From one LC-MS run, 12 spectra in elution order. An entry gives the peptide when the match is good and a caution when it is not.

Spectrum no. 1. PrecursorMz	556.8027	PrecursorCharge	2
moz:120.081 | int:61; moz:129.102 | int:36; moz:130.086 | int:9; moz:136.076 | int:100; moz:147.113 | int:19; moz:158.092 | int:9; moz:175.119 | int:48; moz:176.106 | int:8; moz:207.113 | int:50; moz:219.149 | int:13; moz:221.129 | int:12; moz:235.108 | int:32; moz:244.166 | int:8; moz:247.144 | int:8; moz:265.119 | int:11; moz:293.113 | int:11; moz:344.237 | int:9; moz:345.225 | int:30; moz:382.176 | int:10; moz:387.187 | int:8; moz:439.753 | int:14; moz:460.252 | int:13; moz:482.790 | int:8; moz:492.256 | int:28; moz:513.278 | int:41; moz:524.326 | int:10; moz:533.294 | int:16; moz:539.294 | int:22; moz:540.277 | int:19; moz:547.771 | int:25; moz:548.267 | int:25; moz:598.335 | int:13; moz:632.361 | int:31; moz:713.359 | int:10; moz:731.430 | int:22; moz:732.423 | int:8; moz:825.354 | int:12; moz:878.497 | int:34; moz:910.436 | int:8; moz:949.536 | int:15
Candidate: not identified

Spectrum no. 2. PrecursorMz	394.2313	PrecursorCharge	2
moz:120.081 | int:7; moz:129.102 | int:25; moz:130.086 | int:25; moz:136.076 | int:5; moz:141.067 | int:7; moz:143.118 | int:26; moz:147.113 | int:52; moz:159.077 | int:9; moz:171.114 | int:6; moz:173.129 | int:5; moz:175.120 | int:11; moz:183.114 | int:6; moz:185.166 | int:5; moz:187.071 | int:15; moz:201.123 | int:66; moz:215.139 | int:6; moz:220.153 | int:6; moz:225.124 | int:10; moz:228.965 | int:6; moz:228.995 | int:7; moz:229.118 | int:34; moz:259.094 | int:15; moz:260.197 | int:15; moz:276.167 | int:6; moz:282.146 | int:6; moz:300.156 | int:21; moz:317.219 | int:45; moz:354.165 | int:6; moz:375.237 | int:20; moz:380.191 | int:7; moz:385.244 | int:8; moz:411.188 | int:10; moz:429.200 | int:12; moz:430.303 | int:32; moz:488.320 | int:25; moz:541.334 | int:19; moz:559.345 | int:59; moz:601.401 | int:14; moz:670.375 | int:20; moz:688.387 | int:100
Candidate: VEEIGIK (0.98)
Intensity explained: 74%
Ion assignments: 129.10 y1-H2O+, 130.09 y1-NH3+, 143.12 int(IG-CO), 147.11 y1+, 171.11 int(IG), 201.12 a2+, 229.12 b2+, 259.09 int(EE), 260.20 y2+, 282.15 int(EIG-H2O), 300.16 int(EIG), 317.22 y3+, 429.20 int(EEIG), 430.30 y4+, 541.33 y5-H2O+, 559.35 y5+, 670.38 y6-H2O+, 688.39 y6+

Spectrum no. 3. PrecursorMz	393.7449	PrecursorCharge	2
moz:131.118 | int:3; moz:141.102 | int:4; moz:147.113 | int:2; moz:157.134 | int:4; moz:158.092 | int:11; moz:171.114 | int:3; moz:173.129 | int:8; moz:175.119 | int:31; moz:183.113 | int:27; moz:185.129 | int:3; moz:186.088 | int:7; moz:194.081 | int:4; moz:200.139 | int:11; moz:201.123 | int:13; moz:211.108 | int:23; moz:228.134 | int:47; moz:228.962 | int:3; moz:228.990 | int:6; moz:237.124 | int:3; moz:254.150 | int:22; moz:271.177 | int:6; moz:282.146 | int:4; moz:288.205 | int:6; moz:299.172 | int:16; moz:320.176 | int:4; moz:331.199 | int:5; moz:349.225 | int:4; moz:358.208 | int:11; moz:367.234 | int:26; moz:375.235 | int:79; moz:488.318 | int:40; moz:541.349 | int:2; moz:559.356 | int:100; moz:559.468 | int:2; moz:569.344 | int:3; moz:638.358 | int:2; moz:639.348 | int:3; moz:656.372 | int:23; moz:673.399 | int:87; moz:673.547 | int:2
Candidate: LNAISLR (0.95)
Intensity explained: 85%
Ion assignments: 157.13 int(AI-CO), 158.09 y1-NH3+, 173.13 int(IS-CO), 175.12 y1+, 183.11 int(IS-H2O), 185.13 int(AI), 186.09 int(NA), 200.14 a2+, 201.12 int(IS), 211.11 b2-NH3+, 228.13 b2+, 271.18 a3+, 282.15 b3-NH3+, 288.21 y2+, 299.17 b3+, 358.21 y3-NH3+, 375.24 y3+, 488.32 y4+, 541.35 y5-H2O+, 559.36 y5+, 656.37 y6-NH3+, 673.40 y6+

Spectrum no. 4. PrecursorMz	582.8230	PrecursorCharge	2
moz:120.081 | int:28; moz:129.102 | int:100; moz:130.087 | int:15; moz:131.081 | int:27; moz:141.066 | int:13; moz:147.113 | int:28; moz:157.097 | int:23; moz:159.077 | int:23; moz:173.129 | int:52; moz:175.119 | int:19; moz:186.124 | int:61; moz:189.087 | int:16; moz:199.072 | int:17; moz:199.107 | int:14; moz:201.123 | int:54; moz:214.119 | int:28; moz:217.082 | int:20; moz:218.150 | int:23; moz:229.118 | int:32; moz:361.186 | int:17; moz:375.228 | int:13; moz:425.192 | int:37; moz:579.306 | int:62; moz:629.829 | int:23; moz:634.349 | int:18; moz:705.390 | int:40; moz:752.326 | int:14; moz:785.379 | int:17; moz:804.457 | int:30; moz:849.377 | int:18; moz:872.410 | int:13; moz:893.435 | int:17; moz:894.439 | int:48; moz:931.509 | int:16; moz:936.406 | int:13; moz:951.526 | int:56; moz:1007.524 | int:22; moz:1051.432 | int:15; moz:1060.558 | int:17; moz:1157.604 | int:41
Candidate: NVFVATGSTLR (0.90)
Intensity explained: 26%
Ion assignments: 120.08 immonium F, 175.12 y1+, 186.12 a2+, 214.12 b2+, 361.19 b3+, 634.35 y6+, 705.39 y7+, 804.46 y8+, 951.53 y9+

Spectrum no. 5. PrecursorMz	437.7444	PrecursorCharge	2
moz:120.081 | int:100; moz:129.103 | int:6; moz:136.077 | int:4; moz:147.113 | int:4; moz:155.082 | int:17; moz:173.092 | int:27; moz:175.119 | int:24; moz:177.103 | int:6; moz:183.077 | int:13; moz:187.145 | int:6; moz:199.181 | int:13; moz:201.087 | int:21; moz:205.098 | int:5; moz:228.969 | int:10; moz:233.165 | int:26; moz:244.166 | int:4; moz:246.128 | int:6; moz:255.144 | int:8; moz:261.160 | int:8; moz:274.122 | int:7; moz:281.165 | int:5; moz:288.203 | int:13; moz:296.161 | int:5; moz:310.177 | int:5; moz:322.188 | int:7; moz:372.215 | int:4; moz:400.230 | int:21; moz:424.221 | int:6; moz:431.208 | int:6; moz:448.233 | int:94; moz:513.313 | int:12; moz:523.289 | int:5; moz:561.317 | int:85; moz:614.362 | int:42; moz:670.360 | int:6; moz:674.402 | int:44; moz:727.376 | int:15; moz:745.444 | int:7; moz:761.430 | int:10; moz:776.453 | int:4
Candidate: EALLC[Carbamidomethyl]IR (0.98)
Intensity explained: 50%
Ion assignments: 173.09 a2+, 175.12 y1+, 183.08 b2-H2O+, 201.09 b2+, 246.13 int(LC[Carbamidomethyl]-CO), 274.12 int(LC[Carbamidomethyl]), 281.17 y4++, 288.20 y2+, 296.16 b3-H2O+, 431.21 y3-NH3+, 448.23 y3+, 561.32 y4+, 674.40 y5+, 745.44 y6+
Probably co-isolated: FGFVNYK (2+, m/z 437.73): 147.11 y1+, 205.10 b2+, 310.18 y2+, 424.22 y3+, 523.29 y4+, 670.36 y5+, 727.38 y6+

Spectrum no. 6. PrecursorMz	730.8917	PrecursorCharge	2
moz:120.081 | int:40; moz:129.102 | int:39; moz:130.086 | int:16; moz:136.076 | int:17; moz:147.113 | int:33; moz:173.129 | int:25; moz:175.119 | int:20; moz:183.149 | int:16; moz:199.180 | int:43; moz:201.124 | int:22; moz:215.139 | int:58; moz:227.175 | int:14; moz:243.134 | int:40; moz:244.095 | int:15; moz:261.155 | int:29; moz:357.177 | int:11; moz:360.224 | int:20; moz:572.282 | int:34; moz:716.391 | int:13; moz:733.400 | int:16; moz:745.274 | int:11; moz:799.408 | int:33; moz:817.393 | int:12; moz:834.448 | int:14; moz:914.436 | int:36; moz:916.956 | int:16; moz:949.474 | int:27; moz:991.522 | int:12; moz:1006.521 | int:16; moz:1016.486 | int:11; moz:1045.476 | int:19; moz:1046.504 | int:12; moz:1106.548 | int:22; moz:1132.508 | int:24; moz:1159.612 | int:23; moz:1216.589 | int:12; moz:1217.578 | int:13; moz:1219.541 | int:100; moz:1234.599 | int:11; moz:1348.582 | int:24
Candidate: no reliable match

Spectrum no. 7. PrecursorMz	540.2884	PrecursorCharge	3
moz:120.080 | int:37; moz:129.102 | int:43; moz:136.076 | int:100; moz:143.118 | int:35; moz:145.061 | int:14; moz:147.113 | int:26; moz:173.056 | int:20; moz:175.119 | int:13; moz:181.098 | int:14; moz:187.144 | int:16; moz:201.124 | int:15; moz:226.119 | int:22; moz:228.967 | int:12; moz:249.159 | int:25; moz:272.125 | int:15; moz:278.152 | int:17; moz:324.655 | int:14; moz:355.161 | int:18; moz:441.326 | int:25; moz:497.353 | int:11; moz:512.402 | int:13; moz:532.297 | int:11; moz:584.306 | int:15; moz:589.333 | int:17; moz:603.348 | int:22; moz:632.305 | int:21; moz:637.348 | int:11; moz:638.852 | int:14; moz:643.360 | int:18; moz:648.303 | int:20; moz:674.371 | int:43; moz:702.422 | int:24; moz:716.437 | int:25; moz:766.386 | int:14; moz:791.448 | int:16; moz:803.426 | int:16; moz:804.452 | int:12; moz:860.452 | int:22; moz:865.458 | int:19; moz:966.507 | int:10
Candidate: unidentified

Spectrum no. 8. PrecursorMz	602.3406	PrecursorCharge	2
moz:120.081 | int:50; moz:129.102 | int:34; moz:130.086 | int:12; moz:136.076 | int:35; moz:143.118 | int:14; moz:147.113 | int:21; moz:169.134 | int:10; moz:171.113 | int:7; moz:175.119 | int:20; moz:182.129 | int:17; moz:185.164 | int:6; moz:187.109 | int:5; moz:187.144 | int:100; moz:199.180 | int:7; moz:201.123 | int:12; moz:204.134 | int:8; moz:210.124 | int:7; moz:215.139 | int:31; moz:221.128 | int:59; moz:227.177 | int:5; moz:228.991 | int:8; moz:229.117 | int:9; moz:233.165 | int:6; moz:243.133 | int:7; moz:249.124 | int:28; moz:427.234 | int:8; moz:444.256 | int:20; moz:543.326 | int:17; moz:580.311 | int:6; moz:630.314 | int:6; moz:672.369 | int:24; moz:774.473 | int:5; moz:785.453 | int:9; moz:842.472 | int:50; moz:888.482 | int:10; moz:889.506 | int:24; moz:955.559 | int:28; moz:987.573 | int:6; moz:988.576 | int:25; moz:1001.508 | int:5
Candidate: FTLLIGPNGSGK (0.60)
Ion assignments: 120.08 immonium F, 129.10 y1-H2O+, 130.09 y1-NH3+, 147.11 y1+, 187.11 y2-NH3+, 204.13 y2+, 221.13 a2+, 249.12 b2+, 842.47 y9+, 955.56 y10+

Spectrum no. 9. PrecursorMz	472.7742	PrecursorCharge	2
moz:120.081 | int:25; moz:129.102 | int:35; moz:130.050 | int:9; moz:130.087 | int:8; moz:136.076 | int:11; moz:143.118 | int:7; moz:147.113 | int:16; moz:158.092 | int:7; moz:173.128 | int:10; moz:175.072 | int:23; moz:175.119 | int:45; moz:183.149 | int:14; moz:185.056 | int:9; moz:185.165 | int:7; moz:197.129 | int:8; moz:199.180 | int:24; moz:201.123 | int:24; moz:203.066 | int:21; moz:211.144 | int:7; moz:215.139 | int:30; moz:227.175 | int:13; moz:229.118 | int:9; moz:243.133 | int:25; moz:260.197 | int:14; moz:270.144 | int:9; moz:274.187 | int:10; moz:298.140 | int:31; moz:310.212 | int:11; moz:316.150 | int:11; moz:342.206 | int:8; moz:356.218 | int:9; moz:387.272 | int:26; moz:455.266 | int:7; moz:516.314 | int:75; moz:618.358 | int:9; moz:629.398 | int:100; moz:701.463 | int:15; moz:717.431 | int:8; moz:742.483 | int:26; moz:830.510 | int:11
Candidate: DSLLELVR (0.98)
Intensity explained: 68%
Ion assignments: 158.09 y1-NH3+, 173.13 int(SL-CO), 175.07 a2+, 175.12 y1+, 185.06 b2-H2O+, 199.18 int(LL-CO), 201.12 int(SL), 203.07 b2+, 215.14 int(LE-CO), 227.18 int(LL), 243.13 int(LE), 274.19 y2+, 298.14 b3-H2O+, 316.15 b3+, 356.22 int(LLE), 387.27 y3+, 516.31 y4+, 629.40 y5+, 742.48 y6+

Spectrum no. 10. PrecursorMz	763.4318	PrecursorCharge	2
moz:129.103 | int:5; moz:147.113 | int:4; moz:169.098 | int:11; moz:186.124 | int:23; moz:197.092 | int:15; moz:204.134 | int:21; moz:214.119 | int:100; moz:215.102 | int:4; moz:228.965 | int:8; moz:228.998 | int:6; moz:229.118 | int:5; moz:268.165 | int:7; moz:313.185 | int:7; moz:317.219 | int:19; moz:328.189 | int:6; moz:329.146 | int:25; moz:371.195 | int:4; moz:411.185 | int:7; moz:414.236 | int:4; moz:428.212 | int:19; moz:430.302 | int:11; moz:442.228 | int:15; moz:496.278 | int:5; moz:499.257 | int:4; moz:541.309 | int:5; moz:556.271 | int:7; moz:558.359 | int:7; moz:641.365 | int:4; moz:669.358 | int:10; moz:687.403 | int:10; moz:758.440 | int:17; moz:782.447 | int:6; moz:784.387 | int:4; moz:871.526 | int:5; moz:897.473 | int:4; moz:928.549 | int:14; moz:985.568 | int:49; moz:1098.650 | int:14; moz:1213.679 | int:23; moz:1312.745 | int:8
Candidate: no reliable match

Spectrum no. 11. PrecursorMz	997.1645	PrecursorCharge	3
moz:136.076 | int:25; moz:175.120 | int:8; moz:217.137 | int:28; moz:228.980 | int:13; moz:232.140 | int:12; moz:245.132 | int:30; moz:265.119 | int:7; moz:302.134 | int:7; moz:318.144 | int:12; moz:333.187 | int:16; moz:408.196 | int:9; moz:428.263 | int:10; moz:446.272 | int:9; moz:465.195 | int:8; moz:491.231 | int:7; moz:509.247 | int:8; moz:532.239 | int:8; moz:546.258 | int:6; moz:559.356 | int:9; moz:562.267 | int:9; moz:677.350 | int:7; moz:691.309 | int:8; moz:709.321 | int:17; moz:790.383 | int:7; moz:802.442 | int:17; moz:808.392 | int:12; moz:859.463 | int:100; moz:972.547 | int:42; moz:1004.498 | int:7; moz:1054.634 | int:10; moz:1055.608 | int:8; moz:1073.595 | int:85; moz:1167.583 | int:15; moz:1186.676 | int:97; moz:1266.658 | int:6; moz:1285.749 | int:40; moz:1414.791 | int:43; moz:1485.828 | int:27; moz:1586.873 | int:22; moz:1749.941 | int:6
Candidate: DFLNDRVEYEIYVFGEQTMIVPVGR (0.30)
Ion assignments: 136.08 immonium Y, 175.12 y1+, 232.14 y2+, 428.26 y4+

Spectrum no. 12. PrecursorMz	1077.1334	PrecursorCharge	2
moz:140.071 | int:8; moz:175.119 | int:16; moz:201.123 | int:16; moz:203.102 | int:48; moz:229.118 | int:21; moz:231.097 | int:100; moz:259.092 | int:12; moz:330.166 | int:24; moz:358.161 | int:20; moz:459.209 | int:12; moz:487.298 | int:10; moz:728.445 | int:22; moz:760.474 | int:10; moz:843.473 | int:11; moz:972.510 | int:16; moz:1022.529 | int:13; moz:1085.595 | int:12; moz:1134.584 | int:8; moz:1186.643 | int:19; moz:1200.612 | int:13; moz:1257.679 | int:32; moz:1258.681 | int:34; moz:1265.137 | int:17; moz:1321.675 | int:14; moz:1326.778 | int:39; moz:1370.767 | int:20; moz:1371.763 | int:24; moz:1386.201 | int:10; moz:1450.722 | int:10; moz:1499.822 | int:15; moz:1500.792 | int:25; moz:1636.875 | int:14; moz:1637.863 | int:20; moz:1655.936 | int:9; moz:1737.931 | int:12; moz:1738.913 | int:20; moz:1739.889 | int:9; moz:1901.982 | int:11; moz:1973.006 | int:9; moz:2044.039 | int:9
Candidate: ALSLISELPQDLLPLLYVR (0.60)
Ion assignments: 175.12 y1+, 760.47 y6+, 1326.78 y11+, 1655.94 y14+

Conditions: Conditions of this sample: organism: Metallosphaera javensis; material: whole cells; treatment: none (host monoculture). Proteins were proteolysed with trypsin. Acquisition details: instrument Orbitrap Exploris 480, fragmentation HCD.